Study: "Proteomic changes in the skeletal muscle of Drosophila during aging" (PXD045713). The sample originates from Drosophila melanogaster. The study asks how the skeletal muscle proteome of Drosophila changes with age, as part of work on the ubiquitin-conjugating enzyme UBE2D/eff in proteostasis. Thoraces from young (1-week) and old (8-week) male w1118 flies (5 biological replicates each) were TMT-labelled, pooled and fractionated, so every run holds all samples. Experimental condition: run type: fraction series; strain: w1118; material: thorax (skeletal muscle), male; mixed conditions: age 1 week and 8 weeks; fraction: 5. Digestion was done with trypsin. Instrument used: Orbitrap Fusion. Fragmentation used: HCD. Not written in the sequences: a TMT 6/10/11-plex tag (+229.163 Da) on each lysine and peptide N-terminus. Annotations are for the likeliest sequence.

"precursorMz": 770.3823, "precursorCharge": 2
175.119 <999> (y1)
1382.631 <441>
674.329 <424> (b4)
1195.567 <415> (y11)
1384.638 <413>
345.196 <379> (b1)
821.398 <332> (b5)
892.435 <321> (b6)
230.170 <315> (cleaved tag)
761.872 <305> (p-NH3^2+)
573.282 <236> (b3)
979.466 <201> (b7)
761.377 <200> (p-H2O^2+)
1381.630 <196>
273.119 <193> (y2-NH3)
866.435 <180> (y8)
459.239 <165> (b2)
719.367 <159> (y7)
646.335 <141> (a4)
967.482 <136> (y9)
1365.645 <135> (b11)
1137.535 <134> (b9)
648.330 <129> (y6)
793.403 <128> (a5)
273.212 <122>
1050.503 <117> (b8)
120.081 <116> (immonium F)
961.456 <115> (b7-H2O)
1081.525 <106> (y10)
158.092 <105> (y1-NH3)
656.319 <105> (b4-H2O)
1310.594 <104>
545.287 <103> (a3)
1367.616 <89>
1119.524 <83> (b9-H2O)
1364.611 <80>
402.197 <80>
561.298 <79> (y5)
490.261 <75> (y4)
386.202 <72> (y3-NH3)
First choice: DNNTFASASLDR
Match confidence: secure
Elemental formula: C61[13C]4H103N18[15N]O24
Calculated mass: 1538.7528 Da
Error: -1.8 ppm
Backbone bonds with an ion: 10 of 11
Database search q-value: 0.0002
Protein match: Coatomer subunit beta' (beta'COP, O62621)
Location: 154-165
Neutral mass: 1538.750 Da
Stretches of unproven order: L10-D11